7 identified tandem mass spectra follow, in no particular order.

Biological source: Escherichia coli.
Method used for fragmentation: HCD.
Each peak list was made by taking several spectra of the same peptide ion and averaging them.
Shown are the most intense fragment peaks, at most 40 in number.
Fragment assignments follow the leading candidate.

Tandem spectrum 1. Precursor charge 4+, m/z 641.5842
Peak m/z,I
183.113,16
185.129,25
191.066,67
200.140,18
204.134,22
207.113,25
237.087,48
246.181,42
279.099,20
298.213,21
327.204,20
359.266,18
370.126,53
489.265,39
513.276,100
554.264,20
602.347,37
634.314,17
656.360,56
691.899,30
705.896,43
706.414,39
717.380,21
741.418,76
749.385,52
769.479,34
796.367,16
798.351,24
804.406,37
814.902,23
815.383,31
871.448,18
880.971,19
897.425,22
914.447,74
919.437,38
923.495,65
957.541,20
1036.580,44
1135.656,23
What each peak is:
246.181	y2 +VK
489.265	y4 +DQ
602.347	y5 +I
717.380	y6 +D
804.406	y7 +S
919.437	y8 +D
656.360	b11²⁺
705.896	b12²⁺ +V
741.418	b13²⁺ +A
871.448	b15-H2O²⁺
Matches:
1) EPVRRNEFIIGVAYDSDIDQVK - 90%
Protein match: Small-conductance mechanosensitive channel (mscS, P0C0S1) | Protein positions: 181-202 | Species: Escherichia coli

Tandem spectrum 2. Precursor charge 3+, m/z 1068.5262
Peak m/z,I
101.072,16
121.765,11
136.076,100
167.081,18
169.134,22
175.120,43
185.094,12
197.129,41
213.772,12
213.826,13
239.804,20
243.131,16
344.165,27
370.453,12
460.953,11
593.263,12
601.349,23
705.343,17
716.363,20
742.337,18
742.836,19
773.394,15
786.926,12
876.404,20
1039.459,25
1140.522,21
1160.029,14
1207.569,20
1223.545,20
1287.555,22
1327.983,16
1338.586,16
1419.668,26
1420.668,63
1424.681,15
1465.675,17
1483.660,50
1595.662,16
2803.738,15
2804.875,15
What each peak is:
175.120	y1 +R
601.349	y5
716.363	y6 +D
876.404	y7 +C[Carbamidomethyl]
1039.459	y8 +Y
1140.522	y9 +T
1287.555	y10 +M[Oxidation]
1483.660	y12 +PV
742.337	y12²⁺
243.131	b2 +EL
705.343	b6
1223.545	y10-CH4SO
1419.668	y12-CH4SO
1465.675	y12-H2O
167.081	int. PS-H2O
169.134	int. PV-CO
185.094	int. PS
197.129	int. PV
344.165	int. PVM[Oxidation]
101.072	Q immonium
136.076	Y immonium
742.836	y12²⁺ 13C
Matches:
1) ELEGYLLTLDIPSYLPVM[Oxidation]TYC[Carbamidomethyl]DNQALR - 90%
Protein match: Oligopeptidase A (prlC, P27298) | Protein positions: 206-232 | Species: Escherichia coli

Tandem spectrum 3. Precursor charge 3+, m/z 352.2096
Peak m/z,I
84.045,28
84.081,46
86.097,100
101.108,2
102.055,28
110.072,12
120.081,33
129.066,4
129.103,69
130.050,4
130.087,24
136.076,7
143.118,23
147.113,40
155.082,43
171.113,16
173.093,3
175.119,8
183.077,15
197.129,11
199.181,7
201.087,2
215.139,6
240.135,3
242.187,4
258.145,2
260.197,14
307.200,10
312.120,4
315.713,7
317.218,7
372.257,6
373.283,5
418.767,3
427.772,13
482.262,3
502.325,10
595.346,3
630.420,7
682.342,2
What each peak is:
147.113	y1 +K
260.197	y2 +L
373.283	y3 +L
502.325	y4 +E
630.420	y5 +K
315.713	y5²⁺
372.257	y6²⁺ +I
183.077	b2 +E[Glu->pyro-Glu]A
312.120	b3 +E
682.342	b6 +IKE
129.103	y1-H2O
130.087	y1-NH3
242.187	y2-H2O
307.200	y5-NH3²⁺
427.772	y7-H2O²⁺
84.045	a1
155.082	a2
173.093	int. AE-CO
201.087	int. AE
240.135	int. KE-H2O
258.145	int. KE
84.081	K-NH3 immonium
86.097	L/I immonium
101.108	K immonium
102.055	E immonium
Matches:
1) E[Glu->pyro-Glu]AEIKELLK - 99%
Protein match: DNA-directed RNA polymerase subunit beta (rpoB, P0A8V2) | Protein positions: 1192-1200 | Species: Escherichia coli

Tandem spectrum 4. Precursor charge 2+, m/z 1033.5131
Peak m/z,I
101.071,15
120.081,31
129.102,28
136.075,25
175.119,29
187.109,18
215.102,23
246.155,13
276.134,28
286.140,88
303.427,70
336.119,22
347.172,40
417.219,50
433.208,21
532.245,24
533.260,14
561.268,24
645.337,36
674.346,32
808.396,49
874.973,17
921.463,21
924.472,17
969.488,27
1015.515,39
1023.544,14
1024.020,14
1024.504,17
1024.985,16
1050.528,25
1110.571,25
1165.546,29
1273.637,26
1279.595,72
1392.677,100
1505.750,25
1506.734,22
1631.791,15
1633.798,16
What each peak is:
175.119	y1 +R
246.155	y2 +A
417.219	y4 +GN
532.245	y5 +D
645.337	y6 +L
808.396	y7 +Y
921.463	y8 +L
1050.528	y9 +E
1165.546	y10 +D
1279.595	y11 +N
1392.677	y12 +I
1505.750	y13 +I
1633.798	y14 +Q
215.102	b2 +DV
286.140	b3 +A
433.208	b4 +F
561.268	b5 +Q
674.346	b6 +I
1631.791	b14-H2O
187.109	a2
1024.504	prec-H2O²⁺
1024.985	prec-NH3²⁺
276.134	int. FQ
347.172	int. AFQ
101.071	Q immonium
120.081	F immonium
136.075	Y immonium
1506.734	y13 13C
Matches:
1) DVAFQIINDELYLDGNAR - 99%

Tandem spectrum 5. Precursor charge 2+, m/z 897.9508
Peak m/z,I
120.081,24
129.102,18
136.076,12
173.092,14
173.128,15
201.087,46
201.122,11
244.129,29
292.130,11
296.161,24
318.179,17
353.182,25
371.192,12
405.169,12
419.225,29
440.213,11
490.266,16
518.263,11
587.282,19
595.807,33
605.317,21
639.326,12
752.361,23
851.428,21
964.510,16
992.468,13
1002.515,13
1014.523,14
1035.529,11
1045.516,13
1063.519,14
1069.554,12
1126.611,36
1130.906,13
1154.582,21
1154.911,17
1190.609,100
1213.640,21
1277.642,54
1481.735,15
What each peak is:
318.179	y3 +GNK
419.225	y4 +T
752.361	y7 +M[Oxidation]SV
851.428	y8 +V
964.510	y9 +L
595.807	y11²⁺ +PE
639.326	y12²⁺ +S
1481.735	y14 +GF
201.087	b2 +EA
371.192	b4 +LG
518.263	b5 +F
129.102	y1-H2O
244.129	y2-NH3
1126.611	y11-CH4SO
1213.640	y12-CH4SO
296.161	b3-H2O
353.182	b4-H2O
587.282	b6-H2O
173.092	a2
490.266	a5
173.128	int. VT-CO
201.122	int. VT
292.130	int. GFS
120.081	F immonium
Matches:
1) EALGFSPELVM[Oxidation]SVTGNK - 99%

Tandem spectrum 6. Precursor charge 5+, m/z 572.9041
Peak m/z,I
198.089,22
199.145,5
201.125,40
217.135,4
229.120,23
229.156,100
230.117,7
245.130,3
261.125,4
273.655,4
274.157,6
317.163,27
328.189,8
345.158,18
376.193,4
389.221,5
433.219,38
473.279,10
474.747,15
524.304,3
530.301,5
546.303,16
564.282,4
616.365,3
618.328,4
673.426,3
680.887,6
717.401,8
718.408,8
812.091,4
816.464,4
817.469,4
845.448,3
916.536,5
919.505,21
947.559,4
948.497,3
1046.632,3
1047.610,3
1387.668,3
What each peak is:
376.193	y3 +NSR
433.219	y4 +G
546.303	y5 +I
273.655	y5²⁺
919.505	y8 +PYI
1047.610	y9 +K
524.304	y9²⁺
616.365	y11²⁺ +AI
680.887	y12²⁺ +E
812.091	y21³⁺
229.120	b2 +DL
328.189	b3 +V
1387.668	b12
201.125	a2
389.221	int. KPY
Matches:
1) DLVVDMTHFIESLEAIKPYIIGNSR - 99%
Protein match: Fumarate reductase iron-sulfur subunit (frdB, P0AC47) | Protein positions: 102-126 | Species: Escherichia coli

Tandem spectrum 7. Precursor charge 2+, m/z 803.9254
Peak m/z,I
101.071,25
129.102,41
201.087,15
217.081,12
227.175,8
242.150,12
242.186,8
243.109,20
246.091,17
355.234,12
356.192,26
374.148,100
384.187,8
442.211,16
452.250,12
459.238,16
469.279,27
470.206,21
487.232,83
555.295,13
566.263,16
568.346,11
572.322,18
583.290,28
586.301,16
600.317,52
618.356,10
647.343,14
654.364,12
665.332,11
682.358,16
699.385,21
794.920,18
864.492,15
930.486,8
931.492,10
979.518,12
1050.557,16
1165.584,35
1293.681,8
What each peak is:
618.356	y5
864.492	y7 +FV
979.518	y8 +D
1050.557	y9 +A
1165.584	y10 +D
583.290	y10²⁺
1293.681	y11 +K
647.343	y11²⁺
201.087	b2 +EA
794.920	prec-H2O²⁺
101.071	Q immonium
Matches:
1) EALKDADFVTTQLR - 99%
Protein match: 6-phospho-beta-glucosidase (chbF, P17411) | Protein positions: 76-89 | Species: Escherichia coli